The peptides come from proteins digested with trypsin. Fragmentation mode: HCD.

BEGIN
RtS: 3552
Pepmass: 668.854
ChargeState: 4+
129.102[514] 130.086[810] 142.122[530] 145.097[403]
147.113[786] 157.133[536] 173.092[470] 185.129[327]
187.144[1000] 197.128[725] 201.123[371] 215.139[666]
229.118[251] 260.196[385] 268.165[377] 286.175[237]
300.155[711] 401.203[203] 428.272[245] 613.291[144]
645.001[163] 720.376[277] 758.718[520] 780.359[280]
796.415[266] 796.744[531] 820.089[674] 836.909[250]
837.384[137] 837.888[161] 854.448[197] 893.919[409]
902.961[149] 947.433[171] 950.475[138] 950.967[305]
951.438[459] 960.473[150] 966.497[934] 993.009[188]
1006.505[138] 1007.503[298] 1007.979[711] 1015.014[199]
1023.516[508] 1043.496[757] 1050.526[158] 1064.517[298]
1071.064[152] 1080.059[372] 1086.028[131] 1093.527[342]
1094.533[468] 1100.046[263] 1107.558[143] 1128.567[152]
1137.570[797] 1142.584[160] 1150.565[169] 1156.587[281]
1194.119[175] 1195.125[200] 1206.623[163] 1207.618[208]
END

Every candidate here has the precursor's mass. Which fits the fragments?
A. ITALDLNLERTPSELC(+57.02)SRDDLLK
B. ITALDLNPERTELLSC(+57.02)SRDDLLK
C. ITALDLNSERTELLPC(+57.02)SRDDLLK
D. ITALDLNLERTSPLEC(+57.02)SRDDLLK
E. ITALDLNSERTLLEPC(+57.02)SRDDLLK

Best fit: B
b and y ions that find a matching peak: 16 for A, 18 for B, 16 for C, 16 for D and 16 for E.

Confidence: firm
Annotation: y1 (147.113), y2 (260.196), y3(2+) (187.144), y8 (1006.505), y9 (1093.527), y10 (1206.623), y16(2+) (966.497), y17(2+) (1023.516), y18(2+) (1080.059), y18(3+) (720.376), y19(2+) (1137.570), y19(3+) (758.718), y20(2+) (1194.119), y20(3+) (796.415), y21(3+) (820.089), b2 (215.139), b3 (286.175), b20(2+) (1150.565), y1-18 (129.102), y1-17 (130.086), y17-17(2+) (1015.014), y18-18(2+) (1071.064), y19-18(2+) (1128.567), b2-18 (197.128), b3-18 (268.165), b9-17 (950.475), b11-17 (1207.618), int TA-28 (145.097), int AL-28 (157.133), int TA (173.092), int AL (185.129), int LS (201.123), int LD (229.118), int ALD (300.155), int TALD (401.203), int PERTE (613.291), y20(3+) 13C (796.744), y9 13C (1094.533)